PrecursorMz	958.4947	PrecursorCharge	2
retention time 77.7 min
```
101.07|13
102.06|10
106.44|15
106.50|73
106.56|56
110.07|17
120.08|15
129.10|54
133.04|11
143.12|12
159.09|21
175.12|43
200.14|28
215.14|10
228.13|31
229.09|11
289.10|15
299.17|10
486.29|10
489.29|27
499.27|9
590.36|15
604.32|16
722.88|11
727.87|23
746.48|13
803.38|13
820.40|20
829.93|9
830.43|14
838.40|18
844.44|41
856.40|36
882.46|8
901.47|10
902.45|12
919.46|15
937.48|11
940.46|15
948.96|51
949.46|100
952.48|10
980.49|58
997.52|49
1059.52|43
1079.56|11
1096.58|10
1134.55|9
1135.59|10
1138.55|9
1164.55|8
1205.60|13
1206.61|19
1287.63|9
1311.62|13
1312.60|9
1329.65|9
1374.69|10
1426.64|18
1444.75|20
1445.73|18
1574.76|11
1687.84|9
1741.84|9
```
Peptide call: NNPFSFLVPPQESQRR
How sure: 85%
PTMs: none
Monoisotopic mass: 1914.9700 Da
Backbone bonds with an ion: 5 of 15
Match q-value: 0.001
Observed mass: 1914.975 Da
Termini: one end was not made by the enzyme
Order not fixed by the main ion series: P3-L7, P9-R15
Explained peaks: 101.07 (imm. Q), 102.06 (imm. E), 120.08 (imm. F), 175.12 (y1), 229.09 (b2), 499.27 (y8++), 803.38 (b7-NH3), 820.40 (b7), 844.44 (y14++), 882.46 (y7-H2O), 901.47 (y15++), 902.45 (b8-NH3), 919.46 (b8), 980.49 (y8-NH3), 997.52 (y8), 1079.56 (y9-NH3), 1096.58 (y9), 1741.84 (b15)

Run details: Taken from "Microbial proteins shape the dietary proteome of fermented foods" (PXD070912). Conditions of this sample: material: tempeh; extract: SDS lysate, S-Trap tryptic peptides. The sample was digested using trypsin. Spectra were acquired by HCD fragmentation; the instrument was Orbitrap Exploris 480.